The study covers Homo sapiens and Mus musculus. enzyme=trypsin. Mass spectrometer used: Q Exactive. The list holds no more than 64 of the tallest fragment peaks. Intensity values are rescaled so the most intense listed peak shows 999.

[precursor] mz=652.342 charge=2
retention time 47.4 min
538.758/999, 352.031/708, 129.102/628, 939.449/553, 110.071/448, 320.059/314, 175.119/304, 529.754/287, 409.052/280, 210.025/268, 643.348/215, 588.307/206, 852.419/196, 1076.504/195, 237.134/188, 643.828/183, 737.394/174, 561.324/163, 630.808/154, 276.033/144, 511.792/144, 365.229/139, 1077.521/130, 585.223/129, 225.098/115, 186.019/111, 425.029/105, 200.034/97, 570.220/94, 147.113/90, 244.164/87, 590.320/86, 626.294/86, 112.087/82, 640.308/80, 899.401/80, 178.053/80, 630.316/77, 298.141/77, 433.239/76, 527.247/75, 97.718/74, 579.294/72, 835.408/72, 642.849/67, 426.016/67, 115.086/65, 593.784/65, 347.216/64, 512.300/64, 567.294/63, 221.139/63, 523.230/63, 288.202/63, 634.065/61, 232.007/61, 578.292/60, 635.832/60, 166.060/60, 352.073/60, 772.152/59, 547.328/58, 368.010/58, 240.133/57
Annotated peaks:
175.119: y1+
590.320: y6+
737.394: y7+
852.419: y8+
939.449: y9+
1076.504: y10+
538.758: y10++
365.229: b3+
529.754: y10-H2O++
579.294: y11-H2O++
347.216: b3-H2O+
643.828: prec-NH3++
225.098: internal HS
237.134: internal VH
110.071: imm(H)
112.087: imm(R-NH3)
Likeliest peptide: KVHSDFTAAATR, probability 99%
PTMs: none; Calculated monoisotopic mass: 1302.6680 Da; Intensity explained: 40%; Cleavages seen: 6 of 11; Precursor neutral mass: 1302.669 Da; Residues whose order the peaks leave open: K1-V2, T7-T11